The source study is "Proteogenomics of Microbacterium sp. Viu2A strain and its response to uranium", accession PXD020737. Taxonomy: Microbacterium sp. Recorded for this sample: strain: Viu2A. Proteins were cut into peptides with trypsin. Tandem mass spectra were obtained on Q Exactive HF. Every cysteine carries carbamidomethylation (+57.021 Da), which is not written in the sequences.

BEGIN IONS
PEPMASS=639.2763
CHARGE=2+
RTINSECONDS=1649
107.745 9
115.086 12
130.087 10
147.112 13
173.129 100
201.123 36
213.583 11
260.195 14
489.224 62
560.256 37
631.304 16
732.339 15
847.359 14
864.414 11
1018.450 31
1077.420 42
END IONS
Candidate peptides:
#1 SLDDDTAAPCGR [confident]
Mods: only the fixed ones; Molecular formula: C49H80N16O22S; Theoretical neutral mass: 1276.5354 Da; Mass error: +2.1 ppm; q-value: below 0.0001; Residues whose order the peaks leave open: S1-L2, P9-R12
Peak identities: 489.224 = y4, 560.256 = y5 +A, 631.304 = y6 +A, 732.339 = y7 +T, 847.359 = y8 +D, 1077.420 = y10 +DD, 201.123 = b2 +SL, 173.129 = a2